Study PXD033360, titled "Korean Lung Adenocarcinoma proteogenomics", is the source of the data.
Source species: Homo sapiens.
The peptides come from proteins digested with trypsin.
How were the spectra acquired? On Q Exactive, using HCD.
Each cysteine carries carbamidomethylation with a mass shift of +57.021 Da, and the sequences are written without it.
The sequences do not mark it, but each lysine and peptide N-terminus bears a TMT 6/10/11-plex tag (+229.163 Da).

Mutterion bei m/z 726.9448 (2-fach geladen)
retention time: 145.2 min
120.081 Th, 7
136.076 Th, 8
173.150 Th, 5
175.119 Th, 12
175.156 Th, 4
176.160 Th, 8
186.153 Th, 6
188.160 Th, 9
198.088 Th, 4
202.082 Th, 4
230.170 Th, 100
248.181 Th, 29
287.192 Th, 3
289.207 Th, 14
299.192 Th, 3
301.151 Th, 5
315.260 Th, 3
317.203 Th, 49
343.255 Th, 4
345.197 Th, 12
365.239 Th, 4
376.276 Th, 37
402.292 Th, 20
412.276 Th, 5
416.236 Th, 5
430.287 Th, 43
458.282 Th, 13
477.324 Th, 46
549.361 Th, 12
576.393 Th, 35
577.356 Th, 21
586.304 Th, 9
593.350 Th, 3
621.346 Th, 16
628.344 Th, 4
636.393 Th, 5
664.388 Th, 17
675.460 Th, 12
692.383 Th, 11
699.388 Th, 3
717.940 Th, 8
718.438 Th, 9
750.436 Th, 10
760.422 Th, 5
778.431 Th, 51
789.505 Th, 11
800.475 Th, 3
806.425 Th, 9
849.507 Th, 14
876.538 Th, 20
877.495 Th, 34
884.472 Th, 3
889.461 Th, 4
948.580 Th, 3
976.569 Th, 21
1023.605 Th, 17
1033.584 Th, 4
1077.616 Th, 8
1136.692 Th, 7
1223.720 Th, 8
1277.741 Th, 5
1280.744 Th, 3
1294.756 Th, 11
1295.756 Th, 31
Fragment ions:
m/z 120.081: imm(F)
m/z 202.082: int(SN)
m/z 230.170: tag ion
m/z 289.207: a1
m/z 301.151: int(SNV)
m/z 317.203: b1
m/z 376.276: y1
m/z 402.292: a2
m/z 412.276: b2-H2O
m/z 430.287: b2
m/z 477.324: y2
m/z 549.361: a3
m/z 576.393: y3
m/z 577.356: b3
m/z 636.393: a4
m/z 664.388: b4
m/z 675.460: y4
m/z 717.940: precursor-H2O 2+
m/z 718.438: precursor-NH3 2+
m/z 750.436: a5
m/z 760.422: b5-H2O
m/z 778.431: b5
m/z 789.505: y5
m/z 849.507: a6
m/z 876.538: y6
m/z 877.495: b6
m/z 976.569: b7
m/z 1023.605: y7
m/z 1077.616: b8
m/z 1136.692: y8
ID: SLFSNVVTK, probability 99%
Mods: only the fixed ones
Calculated monoisotopic mass: 1451.8754 Da
Cleavages seen: 8 of 8
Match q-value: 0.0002
Protein: Bifunctional purine biosynthesis protein ATIC (ATIC, P31939)
Residues whose order the peaks leave open: none